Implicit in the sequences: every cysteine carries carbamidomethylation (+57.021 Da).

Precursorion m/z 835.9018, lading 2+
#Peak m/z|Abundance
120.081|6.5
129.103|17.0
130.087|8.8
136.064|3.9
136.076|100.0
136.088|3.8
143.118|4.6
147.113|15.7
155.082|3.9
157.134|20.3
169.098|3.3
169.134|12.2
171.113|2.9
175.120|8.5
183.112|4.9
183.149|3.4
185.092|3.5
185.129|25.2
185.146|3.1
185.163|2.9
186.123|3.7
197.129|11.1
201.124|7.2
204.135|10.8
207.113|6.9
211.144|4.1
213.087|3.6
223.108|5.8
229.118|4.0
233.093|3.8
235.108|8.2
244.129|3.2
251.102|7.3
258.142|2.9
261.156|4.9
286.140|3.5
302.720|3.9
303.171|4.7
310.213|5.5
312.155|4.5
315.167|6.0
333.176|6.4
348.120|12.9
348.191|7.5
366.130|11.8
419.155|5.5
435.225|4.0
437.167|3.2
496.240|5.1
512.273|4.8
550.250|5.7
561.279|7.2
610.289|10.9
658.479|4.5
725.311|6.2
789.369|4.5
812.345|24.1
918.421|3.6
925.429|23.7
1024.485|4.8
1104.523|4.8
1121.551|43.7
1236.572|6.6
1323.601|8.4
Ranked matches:
1) LAYSDPVLSDNYEGK: very strong, 99%
Elemental formula: C74H111N17O27; Theoretical neutral mass: 1669.7835 Da; Precursor mass error: +3.3 ppm; Share of listed intensity explained: 84%; Bond coverage: 13 of 14; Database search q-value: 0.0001; Source protein: Complex I-49kD (nduf-2.2, Q22800); Stretches of unproven order: L1-A2
Identified fragments:
- y1-H2O+, 129.103
- y1-NH3+, 130.087
- immonium Y, 136.076
- y1+, 147.113
- a2+, 157.134
- internal PV-CO, 169.134
- internal LS-H2O, 183.112
- internal DP-CO, 185.092
- b2+, 185.129
- y2-H2O+, 186.123
- internal PV, 197.129
- internal LS, 201.124
- y2+, 204.135
- internal AY-CO, 207.113
- internal DP, 213.087
- internal YS-CO, 223.108
- internal YS-H2O, 233.093
- internal AY, 235.108
- internal YS, 251.102
- internal PVL, 310.213
- internal DPV, 312.155
- y3-H2O+, 315.167
- y3+, 333.176
- internal YSD-H2O, 348.120
- b3+, 348.191
- internal YSD, 366.130
- b4+, 435.225
- internal AYSD, 437.167
- y4+, 496.240
- internal PVLSD, 512.273
- b5+, 550.250
- y10++, 561.279
- y5+, 610.289
- y6+, 725.311
- y7+, 812.345
- y8+, 925.429
- y9+, 1024.485
- y10-NH3+, 1104.523
- y10+, 1121.551
- y11+, 1236.572
- y12+, 1323.601

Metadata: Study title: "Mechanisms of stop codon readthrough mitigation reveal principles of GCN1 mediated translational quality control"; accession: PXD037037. The study covers Caenorhabditis elegans and Homo sapiens. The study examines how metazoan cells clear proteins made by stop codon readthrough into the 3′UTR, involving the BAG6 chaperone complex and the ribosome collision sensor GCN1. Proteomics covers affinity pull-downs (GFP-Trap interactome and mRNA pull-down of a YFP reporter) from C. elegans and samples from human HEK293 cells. The digest was prepared with trypsin. Fragmentation by HCD; spectra measured on Q Exactive HF.